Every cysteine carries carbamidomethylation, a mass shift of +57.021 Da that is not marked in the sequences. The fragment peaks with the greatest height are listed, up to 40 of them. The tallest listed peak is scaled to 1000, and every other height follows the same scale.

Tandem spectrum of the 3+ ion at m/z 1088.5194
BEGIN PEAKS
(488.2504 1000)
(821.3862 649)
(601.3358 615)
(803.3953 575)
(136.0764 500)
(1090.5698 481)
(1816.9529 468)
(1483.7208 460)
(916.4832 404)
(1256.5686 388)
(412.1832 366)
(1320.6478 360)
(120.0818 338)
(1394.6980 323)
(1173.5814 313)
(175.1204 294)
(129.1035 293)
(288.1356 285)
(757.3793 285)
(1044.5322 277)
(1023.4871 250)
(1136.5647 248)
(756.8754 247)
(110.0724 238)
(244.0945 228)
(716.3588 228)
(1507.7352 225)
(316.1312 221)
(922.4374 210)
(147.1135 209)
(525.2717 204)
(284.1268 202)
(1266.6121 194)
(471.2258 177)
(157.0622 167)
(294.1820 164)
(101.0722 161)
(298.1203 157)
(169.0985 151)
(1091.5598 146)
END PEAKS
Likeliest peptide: TKDFVNDYCLPADQIYFEQLSDIPSER
Estimated confidence: 90%
Elemental formula: C145H215N35O49S
Share of listed intensity explained: 57%
Bonds covered: 11 of 26
Source protein: Acyl-CoA dehydrogenase (CAALFM_CR08920WA, A0A1D8PTU4)
Protein positions: 26-52
Organism: Candida albicans
Order not shown by the fragments: T1-L10, P11-I15, P24-E26
Peak labels: 101.0722 Q immonium, 120.0818 F immonium, 136.0764 Y immonium, 169.0985 internal PA, 175.1204 y1, 244.0945 internal DQ, 284.1268 internal PAD, 412.1832 internal PADQ, 471.2258 y4-NH3, 488.2504 y4, 525.2717 internal PADQI, 601.3358 y5, 716.3588 y6, 803.3953 y7, 916.4832 y8, 1044.5322 y9, 1173.5814 y10, 1256.5686 b10, 1320.6478 y11, 1483.7208 y12

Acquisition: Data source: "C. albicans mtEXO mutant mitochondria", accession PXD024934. The sample originates from Candida albicans. Conditions of this sample: material: isolated mitochondria; extract: FASP trypsin digest. Proteins were digested with trypsin. Instrument and fragmentation method: LTQ Orbitrap Elite, HCD.